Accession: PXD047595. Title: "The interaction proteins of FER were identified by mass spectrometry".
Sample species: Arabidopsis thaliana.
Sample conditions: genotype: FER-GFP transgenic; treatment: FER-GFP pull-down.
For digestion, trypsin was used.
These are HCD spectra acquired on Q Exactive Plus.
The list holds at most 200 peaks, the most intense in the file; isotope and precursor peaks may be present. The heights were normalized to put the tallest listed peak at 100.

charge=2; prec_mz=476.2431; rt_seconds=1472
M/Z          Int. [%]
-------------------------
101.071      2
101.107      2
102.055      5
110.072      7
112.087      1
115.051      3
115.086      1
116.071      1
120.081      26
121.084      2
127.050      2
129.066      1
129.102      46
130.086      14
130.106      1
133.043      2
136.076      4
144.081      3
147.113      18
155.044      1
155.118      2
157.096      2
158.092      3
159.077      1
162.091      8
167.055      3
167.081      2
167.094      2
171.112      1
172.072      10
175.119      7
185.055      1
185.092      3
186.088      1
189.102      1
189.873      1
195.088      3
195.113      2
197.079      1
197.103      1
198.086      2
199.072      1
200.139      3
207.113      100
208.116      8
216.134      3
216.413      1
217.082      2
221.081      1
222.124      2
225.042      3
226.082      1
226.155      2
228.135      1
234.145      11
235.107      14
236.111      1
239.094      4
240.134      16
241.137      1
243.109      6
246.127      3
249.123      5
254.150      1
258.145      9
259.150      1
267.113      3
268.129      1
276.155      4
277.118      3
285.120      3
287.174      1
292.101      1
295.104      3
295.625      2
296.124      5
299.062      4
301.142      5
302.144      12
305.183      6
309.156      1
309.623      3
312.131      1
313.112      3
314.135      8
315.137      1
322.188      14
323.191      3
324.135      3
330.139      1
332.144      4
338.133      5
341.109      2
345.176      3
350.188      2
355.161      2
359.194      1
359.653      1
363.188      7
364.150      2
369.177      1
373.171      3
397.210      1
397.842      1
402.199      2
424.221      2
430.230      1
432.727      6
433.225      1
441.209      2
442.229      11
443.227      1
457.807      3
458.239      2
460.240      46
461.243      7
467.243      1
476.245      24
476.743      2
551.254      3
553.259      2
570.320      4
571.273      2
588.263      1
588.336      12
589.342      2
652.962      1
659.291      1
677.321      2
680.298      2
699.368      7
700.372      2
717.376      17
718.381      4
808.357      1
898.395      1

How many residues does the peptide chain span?
A total of 8 residues.

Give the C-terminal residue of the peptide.
Lysine (K).

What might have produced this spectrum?
SFEKPSEK, 0.99

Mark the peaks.
147.11 [y1], 276.16 [y2], 363.19 [y3], 460.24 [y4], 588.34 [y5], 717.38 [y6], 359.19 [y6^2], 432.73 [y7^2], 235.11 [b2], 364.15 [b3], 129.10 [y1-18], 130.09 [y1-17], 258.15 [y2-18], 345.18 [y3-18], 442.23 [y4-18], 570.32 [y5-18], 699.37 [y6-18], 350.19 [y6-18^2], 207.11 [a2], 476.25 [precursor^2], 157.10 [internal-PS-28], 167.08 [internal-PS-18], 185.09 [internal-PS], 199.07 [internal-SE-18], 217.08 [internal-SE], 226.16 [internal-KP], 249.12 [internal-FE-28], 277.12 [internal-FE], 296.12 [internal-PSE-18], 314.14 [internal-PSE], 101.11 [Imm-K], 102.06 [Imm-E], 120.08 [Imm-F], 121.08 [Imm-F 13C], 130.11 [y1-18 13C], 208.12 [a2 13C], 236.11 [b2 13C], 259.15 [y2-18 13C], 315.14 [internal-PSE 13C], 433.23 [y7^2 13C], 461.24 [y4 13C], 476.74 [precursor^2 13C], 589.34 [y5 13C], 700.37 [y6-18 13C], 718.38 [y6 13C]

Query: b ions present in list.
b2 and b3.